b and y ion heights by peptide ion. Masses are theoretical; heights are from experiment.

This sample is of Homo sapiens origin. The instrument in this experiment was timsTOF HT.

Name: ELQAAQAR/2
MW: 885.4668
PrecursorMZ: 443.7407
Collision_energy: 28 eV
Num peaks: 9
243.134 119 b2
246.156 101 y2
371.193 168 b3
374.215 136 y3
445.252 453 y4
516.289 999 y5
641.325 112 b6
644.347 634 y6
757.432 134 y7

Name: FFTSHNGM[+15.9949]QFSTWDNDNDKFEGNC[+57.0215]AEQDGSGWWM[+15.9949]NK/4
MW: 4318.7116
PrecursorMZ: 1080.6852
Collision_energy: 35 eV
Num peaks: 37
261.156 404 y2
408.191 287 y3
491.216 274 y8(2+)
548.729 691 y9(2+)
594.270 280 y4
607.258 486 b10(2+)
612.759 459 y10(2+)
650.774 814 b11(2+)
677.280 417 y11(2+)
701.298 500 b12(2+)
780.350 212 y5
792.814 465 y13(2+)
794.338 185 b13(2+)
837.371 301 y6
851.851 335 b14(2+)
878.346 410 y15(2+)
924.403 198 y7
942.867 540 y16(2+)
966.386 376 b16(2+)
981.425 759 y8
1066.441 226 b9
1080.449 198 y18(2+)
1080.921 766 b18(2+)
1096.452 999 y9
1137.963 322 y19(2+)
1144.969 417 b19(2+)
1218.503 301 b20(2+)
1224.510 308 y10
1283.024 547 b21(2+)
1300.542 568 b11
1309.519 219 y22(2+)
1311.535 301 b22(2+)
1353.553 294 y11
1367.032 459 y23(2+)
1368.556 678 b23(2+)
1401.589 198 b12
1484.090 246 b25(2+)

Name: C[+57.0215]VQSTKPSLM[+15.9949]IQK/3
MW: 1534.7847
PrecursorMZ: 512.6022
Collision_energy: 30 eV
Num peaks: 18
260.106 347 b2
275.171 454 y2
388.165 429 b3
388.255 570 y3
416.733 603 y7(2+)
444.716 759 b8(2+)
475.197 462 b4
480.781 694 y8(2+)
501.258 875 b9(2+)
535.291 380 y4
574.821 429 y10(2+)
576.245 446 b5
638.850 999 y11(2+)
648.375 388 y5
688.384 710 y12(2+)
735.407 735 y6
832.460 751 y7
1148.544 512 b10

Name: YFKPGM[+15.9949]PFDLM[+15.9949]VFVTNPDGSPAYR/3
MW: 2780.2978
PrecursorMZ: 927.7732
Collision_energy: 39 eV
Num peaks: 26
431.706 718 y8(2+)
439.234 398 b3
488.728 999 y9(2+)
506.272 656 y4
539.252 929 y10(2+)
588.786 351 y11(2+)
593.308 320 b5
650.326 937 y6
662.320 562 y12(2+)
680.309 429 b11(2+)
729.843 437 b12(2+)
740.344 445 b6
765.353 289 y7
803.378 851 b13(2+)
852.912 484 b14(2+)
862.405 734 y8
903.436 492 b15(2+)
960.457 991 b16(2+)
976.448 687 y9
1021.488 429 y18(2+)
1077.496 289 y10
1172.043 468 y21(2+)
1176.564 359 y11
1222.569 476 b22(2+)
1323.633 546 y12
1458.680 375 b12

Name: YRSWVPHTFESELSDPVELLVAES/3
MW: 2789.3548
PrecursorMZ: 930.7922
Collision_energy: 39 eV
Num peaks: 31
235.092 199 y2
306.130 333 y3
320.172 199 b2
405.198 349 y4
514.259 235 b8(2+)
518.282 158 y5
587.793 455 b9(2+)
593.283 231 b4
631.366 296 y6
652.315 272 b10(2+)
692.352 321 b5
695.831 296 b11(2+)
760.352 426 b12(2+)
760.409 443 y7
789.404 203 b6
816.894 337 b13(2+)
859.477 130 y8
860.410 670 b14(2+)
917.923 272 b15(2+)
926.463 179 b7
956.530 171 y9
966.450 110 b16(2+)
1015.984 690 b17(2+)
1050.013 150 y19(2+)
1080.505 946 b18(2+)
1137.047 999 b19(2+)
1193.589 374 b20(2+)
1243.124 918 b21(2+)
1271.673 244 y12
1278.642 382 b22(2+)
1519.696 175 b12

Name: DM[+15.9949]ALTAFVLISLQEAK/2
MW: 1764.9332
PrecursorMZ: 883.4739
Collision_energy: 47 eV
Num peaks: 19
263.070 822 b2
334.107 999 b3
347.193 421 y3
447.191 277 b4
475.251 617 y4
548.238 497 b5
588.335 287 y5
619.276 497 b6
675.367 545 y6
766.344 550 b7
788.451 449 y7
865.412 167 b8
901.535 287 y8
978.496 201 b9
1000.604 153 y9
1147.672 229 y10
1218.709 640 y11
1319.757 229 y12
1432.841 483 y13

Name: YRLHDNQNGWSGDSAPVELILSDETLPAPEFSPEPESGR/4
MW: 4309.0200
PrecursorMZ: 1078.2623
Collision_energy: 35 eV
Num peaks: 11
386.185 987 y7(2+)
545.268 999 y5
616.283 975 y11(2+)
700.328 770 y13(2+)
756.870 746 y14(2+)
851.372 903 b15(2+)
1098.508 518 b9
1231.559 457 y11
1349.131 385 b24(2+)
1399.649 710 y13
1399.654 373 b25(2+)